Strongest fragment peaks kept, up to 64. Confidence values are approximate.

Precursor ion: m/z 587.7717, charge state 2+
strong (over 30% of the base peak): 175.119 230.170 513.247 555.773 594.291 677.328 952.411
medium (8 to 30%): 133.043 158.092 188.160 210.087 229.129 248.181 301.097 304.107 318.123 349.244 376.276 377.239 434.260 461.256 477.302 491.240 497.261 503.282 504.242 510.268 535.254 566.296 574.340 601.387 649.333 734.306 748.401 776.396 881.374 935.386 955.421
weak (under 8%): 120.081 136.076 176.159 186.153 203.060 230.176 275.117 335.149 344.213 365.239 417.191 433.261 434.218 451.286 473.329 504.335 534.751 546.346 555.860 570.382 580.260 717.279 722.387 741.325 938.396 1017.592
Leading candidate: [TMT6plex]-FGC[Carbamidomethyl]M[Oxidation]VC[Carbamidomethyl]R
Reliability: almost certain, 99%
Alternative assignments: -
Calculated monoisotopic mass: 1173.5296 Da
Explained intensity: 48%
Bond coverage: 6 of 6
From protein: Prostamide/prostaglandin F synthase (Prxl2b, D3ZVR7)
Residues: 42-48
Taxon: Rattus norvegicus
Observed mass: 1173.529 Da
Stretches of unproven order: none
Assignments:
m/z 230.170: intact tag
m/z 555.773: precursor-CH4SO(2+)
m/z 594.291: b3
m/z 175.119: y1
m/z 677.328: b4-CH4SO
m/z 318.123: y2-NH3
m/z 734.306: y6-CH4SO
m/z 566.296: a3
m/z 434.260: b2
m/z 776.396: b5-CH4SO
m/z 349.244: a1
m/z 377.239: b1
m/z 158.092: y1-NH3
m/z 133.043: Imm-C(cam)
m/z 434.218: y3
m/z 335.149: y2
m/z 120.081: Imm-F
m/z 417.191: y3-NH3
m/z 741.325: b4

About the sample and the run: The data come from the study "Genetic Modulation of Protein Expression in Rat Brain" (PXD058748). The sample under study is from Rattus norvegicus. The sample: material: whole brain. The sample was digested using trypsin. The spectra come from Orbitrap Fusion, and fragmentation was by HCD.